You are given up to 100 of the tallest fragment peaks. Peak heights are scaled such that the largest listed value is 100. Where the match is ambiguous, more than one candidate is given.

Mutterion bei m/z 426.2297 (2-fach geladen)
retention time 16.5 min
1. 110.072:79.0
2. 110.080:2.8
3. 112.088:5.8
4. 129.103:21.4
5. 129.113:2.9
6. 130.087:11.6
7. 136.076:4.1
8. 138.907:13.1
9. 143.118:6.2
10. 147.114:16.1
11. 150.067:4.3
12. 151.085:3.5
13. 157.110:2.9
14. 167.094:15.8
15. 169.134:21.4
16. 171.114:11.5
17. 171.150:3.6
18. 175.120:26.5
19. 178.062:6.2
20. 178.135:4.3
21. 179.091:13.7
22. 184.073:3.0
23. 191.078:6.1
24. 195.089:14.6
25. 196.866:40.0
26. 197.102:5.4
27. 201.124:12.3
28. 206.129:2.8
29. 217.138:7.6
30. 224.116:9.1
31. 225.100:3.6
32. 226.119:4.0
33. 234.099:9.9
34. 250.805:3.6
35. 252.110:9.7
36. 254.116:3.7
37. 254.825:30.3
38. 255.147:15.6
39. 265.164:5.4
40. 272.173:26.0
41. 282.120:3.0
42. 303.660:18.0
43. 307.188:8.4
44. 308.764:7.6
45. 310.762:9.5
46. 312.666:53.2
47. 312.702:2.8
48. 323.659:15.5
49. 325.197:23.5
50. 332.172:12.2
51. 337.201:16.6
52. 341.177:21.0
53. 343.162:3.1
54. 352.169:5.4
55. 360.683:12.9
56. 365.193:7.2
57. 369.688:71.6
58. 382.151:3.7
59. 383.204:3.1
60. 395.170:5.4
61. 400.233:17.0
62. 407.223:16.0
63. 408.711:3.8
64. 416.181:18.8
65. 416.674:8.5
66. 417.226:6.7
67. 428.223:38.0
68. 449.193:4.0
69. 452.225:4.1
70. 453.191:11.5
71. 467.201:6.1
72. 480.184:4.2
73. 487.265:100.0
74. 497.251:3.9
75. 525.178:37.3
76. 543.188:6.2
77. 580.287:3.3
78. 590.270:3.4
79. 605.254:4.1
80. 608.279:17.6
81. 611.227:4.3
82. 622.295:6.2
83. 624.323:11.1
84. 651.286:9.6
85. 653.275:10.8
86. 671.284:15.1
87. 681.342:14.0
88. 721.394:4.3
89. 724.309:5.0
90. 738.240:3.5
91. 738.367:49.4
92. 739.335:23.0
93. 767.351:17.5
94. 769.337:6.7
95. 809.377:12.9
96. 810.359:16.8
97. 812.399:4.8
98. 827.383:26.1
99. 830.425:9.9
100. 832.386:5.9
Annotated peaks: 175.120 -> y1 +R, 272.173 -> y2 +P, 400.233 -> y3 +Q, 487.265 -> y4 +S, 624.323 -> y5 +H, 312.666 -> y5^2+, 681.342 -> y6 +G, 341.177 -> y6^2+, 738.367 -> y7 +G, 369.688 -> y7^2+, 171.114 -> b2 +LG, 365.193 -> b4 +GH, 452.225 -> b5 +S, 580.287 -> b6 +Q, 157.110 -> y1-18, 255.147 -> y2-17, 383.204 -> y3-17, 303.660 -> y5-18^2+, 332.172 -> y6-18^2+, 360.683 -> y7-18^2+, 143.118 -> a2, 337.201 -> a4, 417.226 -> precursor-18^2+, 167.094 -> int GH-28, 195.089 -> int GH, 225.100 -> int HS, 226.119 -> int QP, 252.110 -> int GGH, 282.120 -> int GHS, 110.072 -> imm(H), 112.088 -> imm(R-17), 129.113 -> imm(R)
Likeliest peptide: LGGHSQPR
ID confidence: 0.99
Formula: C35H58N14O11
Backbone bonds with an ion: 7 of 7
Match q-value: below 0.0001
Protein's organism: Candida albicans
Residues whose order the peaks leave open: none

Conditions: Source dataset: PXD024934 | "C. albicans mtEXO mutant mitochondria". Sample from Candida albicans. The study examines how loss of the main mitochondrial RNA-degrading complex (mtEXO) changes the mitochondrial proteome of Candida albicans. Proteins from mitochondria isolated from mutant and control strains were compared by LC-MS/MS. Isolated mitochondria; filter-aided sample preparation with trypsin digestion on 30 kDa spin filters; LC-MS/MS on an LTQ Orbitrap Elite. Enzymatic digestion was performed using trypsin. Acquired on LTQ Orbitrap Elite with HCD.